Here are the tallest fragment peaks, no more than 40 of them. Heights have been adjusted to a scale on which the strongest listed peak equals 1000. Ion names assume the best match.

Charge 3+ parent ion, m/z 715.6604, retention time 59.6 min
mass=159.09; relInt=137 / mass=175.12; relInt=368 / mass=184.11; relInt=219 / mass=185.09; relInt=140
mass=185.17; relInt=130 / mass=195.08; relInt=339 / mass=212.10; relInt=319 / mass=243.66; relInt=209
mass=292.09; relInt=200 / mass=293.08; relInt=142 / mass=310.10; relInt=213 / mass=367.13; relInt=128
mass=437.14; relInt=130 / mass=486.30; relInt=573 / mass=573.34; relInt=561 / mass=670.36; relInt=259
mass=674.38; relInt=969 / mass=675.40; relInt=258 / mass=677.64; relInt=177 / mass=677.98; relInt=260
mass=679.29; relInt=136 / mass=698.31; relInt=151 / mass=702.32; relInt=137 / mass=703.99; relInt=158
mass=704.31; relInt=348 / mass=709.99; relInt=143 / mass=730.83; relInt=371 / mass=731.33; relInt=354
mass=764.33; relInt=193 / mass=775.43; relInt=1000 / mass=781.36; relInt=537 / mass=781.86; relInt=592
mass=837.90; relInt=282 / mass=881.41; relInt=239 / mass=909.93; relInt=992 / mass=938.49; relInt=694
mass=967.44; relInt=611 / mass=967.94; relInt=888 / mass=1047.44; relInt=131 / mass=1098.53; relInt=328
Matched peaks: nothing assigned
Proposed peptide: no reliable match
Observed mass: 2143.959 Da

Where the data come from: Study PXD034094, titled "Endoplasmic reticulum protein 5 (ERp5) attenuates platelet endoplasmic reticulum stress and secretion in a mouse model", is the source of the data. This one is from Mus musculus. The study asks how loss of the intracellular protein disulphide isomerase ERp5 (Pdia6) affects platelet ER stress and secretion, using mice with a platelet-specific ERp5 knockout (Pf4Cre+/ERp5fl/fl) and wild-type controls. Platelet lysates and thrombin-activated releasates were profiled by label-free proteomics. The sample was digested using trypsin. Precursors were fragmented using HCD; instrument: Q Exactive HF.